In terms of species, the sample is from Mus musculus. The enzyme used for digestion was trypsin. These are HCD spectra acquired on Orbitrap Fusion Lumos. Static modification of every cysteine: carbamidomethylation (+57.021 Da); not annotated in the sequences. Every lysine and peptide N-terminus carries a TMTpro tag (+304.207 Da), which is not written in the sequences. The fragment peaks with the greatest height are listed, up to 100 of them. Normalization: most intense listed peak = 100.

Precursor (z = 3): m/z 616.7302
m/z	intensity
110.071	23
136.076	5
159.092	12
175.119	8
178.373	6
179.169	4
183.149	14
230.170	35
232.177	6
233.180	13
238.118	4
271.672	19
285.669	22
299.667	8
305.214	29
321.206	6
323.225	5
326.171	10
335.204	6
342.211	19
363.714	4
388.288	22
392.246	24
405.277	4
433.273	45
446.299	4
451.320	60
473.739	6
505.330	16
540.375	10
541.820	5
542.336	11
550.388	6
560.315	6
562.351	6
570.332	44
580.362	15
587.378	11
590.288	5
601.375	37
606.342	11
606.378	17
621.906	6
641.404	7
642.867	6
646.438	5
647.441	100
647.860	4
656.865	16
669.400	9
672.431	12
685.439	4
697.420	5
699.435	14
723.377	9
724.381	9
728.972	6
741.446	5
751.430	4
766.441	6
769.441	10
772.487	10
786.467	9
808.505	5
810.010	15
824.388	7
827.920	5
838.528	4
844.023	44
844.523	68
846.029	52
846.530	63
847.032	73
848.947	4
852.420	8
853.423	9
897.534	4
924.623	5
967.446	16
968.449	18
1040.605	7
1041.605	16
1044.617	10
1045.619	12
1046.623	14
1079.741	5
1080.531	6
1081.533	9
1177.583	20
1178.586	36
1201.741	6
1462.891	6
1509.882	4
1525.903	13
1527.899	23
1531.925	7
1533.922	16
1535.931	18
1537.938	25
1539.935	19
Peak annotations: y1 at 451.320, y2 at 550.388, y3 at 647.441, y4 at 1079.741, y4 2+ at 540.375, y5 2+ at 621.906, y6 2+ at 672.431, y7 2+ at 728.972, b1 at 392.246, b2 at 505.330, b3 at 606.378, b4 at 769.441, b5 at 1201.741, b5 2+ at 601.375, b7 2+ at 699.435, b4-H2O at 751.430, a4 at 741.446, int TYK at 697.420, immonium Y at 136.076, whole tag at 305.214
Proposed peptide: SITYKPVK
Match probability: 99%
Other contenders: none in contention
Modifications: only the fixed ones; Mass error: -0.8 ppm; Explained intensity: 24%; Bonds covered: 7 of 7; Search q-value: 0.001; Protein: Small ribosomal subunit protein uS19 (Rps15, P62843); Location: 120-127; Taxon: Mus musculus; Neutral mass: 1847.169 Da